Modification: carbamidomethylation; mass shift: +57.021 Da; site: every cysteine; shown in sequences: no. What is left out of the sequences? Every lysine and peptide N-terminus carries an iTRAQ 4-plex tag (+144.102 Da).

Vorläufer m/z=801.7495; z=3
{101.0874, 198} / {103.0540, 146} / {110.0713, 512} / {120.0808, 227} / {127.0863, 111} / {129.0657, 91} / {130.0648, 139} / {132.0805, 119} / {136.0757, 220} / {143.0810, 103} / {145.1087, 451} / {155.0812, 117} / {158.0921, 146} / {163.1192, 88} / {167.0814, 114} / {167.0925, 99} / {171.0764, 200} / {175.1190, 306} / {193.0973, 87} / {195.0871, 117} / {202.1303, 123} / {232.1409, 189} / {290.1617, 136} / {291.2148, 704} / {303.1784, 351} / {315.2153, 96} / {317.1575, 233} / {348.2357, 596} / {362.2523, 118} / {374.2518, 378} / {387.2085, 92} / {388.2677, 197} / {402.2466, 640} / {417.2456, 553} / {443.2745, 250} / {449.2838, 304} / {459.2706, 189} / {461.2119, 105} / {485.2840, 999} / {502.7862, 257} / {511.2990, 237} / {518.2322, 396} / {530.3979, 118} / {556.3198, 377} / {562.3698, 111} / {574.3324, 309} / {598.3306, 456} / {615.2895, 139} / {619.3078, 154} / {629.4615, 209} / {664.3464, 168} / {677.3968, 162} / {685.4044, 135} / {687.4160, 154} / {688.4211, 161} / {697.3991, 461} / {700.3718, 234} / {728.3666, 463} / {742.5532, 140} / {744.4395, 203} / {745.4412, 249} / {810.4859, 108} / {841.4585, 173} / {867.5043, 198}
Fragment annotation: y1 = 291.2148; y2 = 348.2357; immonium H = 110.0713; b7 = 728.3666; y5 = 697.3991; y4 = 598.3306; tag ion = 145.1087; b5 = 518.2322; y8++ = 502.7862; y3 = 511.2990; a7 = 700.3718; b2 = 317.1575; immonium Y = 136.0757; y7 = 867.5043; b8 = 841.4585; b6 = 615.2895; b1 = 202.1303; y6 = 810.4859; b4 = 461.2119; internal-LLC = 387.2085
Likeliest peptide: GDSGGPLLCNNVAHGIVSYGK, probability 99%
Modifications: only the fixed ones | Formula: C98[13C]6H167N29[15N]2O32S | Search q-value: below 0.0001 | From protein: Cathepsin G (CTSG, P08311) | Protein positions: 199-219 | Observed mass: 2402.227 Da

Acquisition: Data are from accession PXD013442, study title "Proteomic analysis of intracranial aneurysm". Taxonomy: Homo sapiens. Conditions of this sample: material: brain vessel tissue; groups in itraq mix: control and three intracranial aneurysm subgroups (pooled). The sample was digested using trypsin. MS/MS on LTQ Orbitrap, fragmentation by HCD.